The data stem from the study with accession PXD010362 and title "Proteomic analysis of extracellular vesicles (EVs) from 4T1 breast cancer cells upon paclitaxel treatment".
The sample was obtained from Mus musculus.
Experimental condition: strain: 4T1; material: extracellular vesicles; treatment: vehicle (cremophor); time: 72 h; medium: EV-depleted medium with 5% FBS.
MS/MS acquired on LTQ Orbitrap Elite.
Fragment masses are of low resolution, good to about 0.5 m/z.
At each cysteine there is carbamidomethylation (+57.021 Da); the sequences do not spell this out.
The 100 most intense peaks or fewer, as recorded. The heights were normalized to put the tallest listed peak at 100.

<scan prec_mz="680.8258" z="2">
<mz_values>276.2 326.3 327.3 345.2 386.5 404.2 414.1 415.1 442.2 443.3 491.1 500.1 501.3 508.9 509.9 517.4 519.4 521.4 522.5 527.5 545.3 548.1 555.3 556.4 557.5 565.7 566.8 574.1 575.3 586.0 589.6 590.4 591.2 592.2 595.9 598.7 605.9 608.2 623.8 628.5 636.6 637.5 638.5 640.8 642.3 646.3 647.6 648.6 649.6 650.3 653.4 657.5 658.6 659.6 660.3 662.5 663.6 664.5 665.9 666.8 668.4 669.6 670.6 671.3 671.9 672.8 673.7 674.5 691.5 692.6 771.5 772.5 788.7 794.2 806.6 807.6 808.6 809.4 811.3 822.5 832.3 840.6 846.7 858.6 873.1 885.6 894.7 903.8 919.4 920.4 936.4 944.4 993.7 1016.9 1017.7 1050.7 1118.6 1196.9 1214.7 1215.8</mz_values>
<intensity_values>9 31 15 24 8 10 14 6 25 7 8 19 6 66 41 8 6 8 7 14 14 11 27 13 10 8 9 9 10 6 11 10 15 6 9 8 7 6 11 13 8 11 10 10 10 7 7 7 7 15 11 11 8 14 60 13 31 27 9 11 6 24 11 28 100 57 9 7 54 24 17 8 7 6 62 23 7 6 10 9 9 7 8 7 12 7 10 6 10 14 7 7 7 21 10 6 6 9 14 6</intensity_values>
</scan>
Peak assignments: 276.2 is y2 | 404.2 is y3 | 691.5 is y6 | 806.6 is y7 | 1016.9 is y9 | 508.9 is y9^2 | 345.2 is b3 | 442.2 is b4 | 555.3 is b5 | 771.5 is b7 | 858.6 is b8 | 1214.7 is b11 | 788.7 is y7-18 | 653.4 is b6-17 | 671.9 is precursor-18^2 | 443.3 is b4 isotope | 556.4 is b5 isotope | 692.6 is y6 isotope | 772.5 is b7 isotope | 807.6 is y7 isotope | 1017.7 is y9 isotope | 1215.8 is b11 isotope
Candidate: [-17.0265]-CSNPLDTSVKEK, almost certain, 99%
Modified residues: ammonia loss on the N-terminus
Formula: C56H93N15O22S
Error: +2.2 ppm
Explained intensity: 37%
Order not shown by the fragments: C1-N3